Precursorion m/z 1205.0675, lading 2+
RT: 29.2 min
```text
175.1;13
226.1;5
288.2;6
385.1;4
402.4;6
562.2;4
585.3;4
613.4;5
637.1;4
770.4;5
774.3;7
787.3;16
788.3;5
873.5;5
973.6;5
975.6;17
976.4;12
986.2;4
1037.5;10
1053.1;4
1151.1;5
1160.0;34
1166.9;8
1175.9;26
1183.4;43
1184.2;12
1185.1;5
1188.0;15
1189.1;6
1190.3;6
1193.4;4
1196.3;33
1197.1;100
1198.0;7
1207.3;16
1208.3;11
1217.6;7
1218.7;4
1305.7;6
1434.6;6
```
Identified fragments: 175.1 y1, 288.2 y2, 402.4 y3, 562.2 y4, 787.3 y6, 975.6 y8, 1217.6 y10, 637.1 b6, 774.3 b7, 873.5 b8, 1305.7 b11, 1434.6 b12, 385.1 y3-NH3, 770.4 y6-NH3, 1196.3 prec-H2O++, 788.3 y6 13C, 976.4 y8 13C, 1218.7 y10 13C
Possible identities:
* AC[Carbamidomethyl]QGGYHVYRLESTPQC[Carbamidomethyl]NLR 99%
Modifications: carbamidomethylation on C2 and carbamidomethylation on C17 | Monoisotopic mass: 2408.1114 Da | Precursor error: +3.8 ppm | Measured neutral mass: 2408.120 Da

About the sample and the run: Material from Sus scrofa domesticus was analysed. Sample details: strain: Duroc; material: seminal plasma extracellular vesicles; method: nano-LC C18, Orbitrap Fusion Lumos, positive mode, data-dependent acquisition. The digestion used trypsin. Frag. method: HCD. Fragments were measured at unit resolution, so match them within 0.5 m/z.